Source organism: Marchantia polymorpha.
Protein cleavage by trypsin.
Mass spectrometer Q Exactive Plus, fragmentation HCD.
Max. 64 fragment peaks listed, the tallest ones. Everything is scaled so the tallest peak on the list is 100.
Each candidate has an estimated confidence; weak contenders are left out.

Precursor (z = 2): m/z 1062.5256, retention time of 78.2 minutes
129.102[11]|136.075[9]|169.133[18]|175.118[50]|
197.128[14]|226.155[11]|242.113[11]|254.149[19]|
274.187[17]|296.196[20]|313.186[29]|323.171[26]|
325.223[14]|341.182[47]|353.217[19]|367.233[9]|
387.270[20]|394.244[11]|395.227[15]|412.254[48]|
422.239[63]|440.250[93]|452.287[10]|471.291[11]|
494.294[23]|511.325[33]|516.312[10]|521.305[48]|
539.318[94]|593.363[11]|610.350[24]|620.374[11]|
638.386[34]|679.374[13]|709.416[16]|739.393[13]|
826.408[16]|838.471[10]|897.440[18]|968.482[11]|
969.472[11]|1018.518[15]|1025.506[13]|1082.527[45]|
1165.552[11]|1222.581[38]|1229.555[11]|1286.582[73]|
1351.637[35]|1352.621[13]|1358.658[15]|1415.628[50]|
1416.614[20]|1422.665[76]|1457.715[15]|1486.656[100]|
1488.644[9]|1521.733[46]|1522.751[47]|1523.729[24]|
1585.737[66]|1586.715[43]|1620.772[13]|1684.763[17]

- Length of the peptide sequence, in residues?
  It has 21 residues.

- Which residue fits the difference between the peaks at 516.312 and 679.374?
  For a gap of 163.062, the match is tyrosine (Y), with residue mass 163.063.

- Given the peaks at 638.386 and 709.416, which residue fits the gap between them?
  The separation is 71.030, consistent with alanine (A) at residue mass 71.037.

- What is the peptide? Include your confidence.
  {"VSGPVVVAEGM(+15.99)GGAAM(+15.99)YELVR": "98%"}

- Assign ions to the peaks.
  y1 +R 175.118, y2 +V 274.187, y3 +L 387.270, y4 +E 516.312, y5 +Y 679.374, y6 +M(+15.99) 826.408, y7 +A 897.440, y8 +A 968.482, y9 +G 1025.506, y10 +G 1082.527, y11 +M(+15.99) 1229.555, y12 +G 1286.582, y13 +E 1415.628, y14 +A 1486.656, y15 +V 1585.737, y19 2+ 969.472, b4 341.182, b5 +V 440.250, b6 +V 539.318, b7 +V 638.386, b8 +A 709.416, b9 +E 838.471, y12-CH4SO 1222.581, y14-CH4SO 1422.665, y15-CH4SO 1521.733, b4-H2O 323.171, b5-H2O 422.239, b6-H2O 521.305, b7-H2O 620.374, a4 313.186, a5 412.254, a6 511.325, int. PV-CO 169.133, int. PV 197.128, int. SGP 242.113, int. GPV 254.149, int. PVV 296.196, int. GPVV 353.217, Imm-Y 136.075

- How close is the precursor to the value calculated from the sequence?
  The expected m/z is 1062.5268, making the error -1.2 ppm.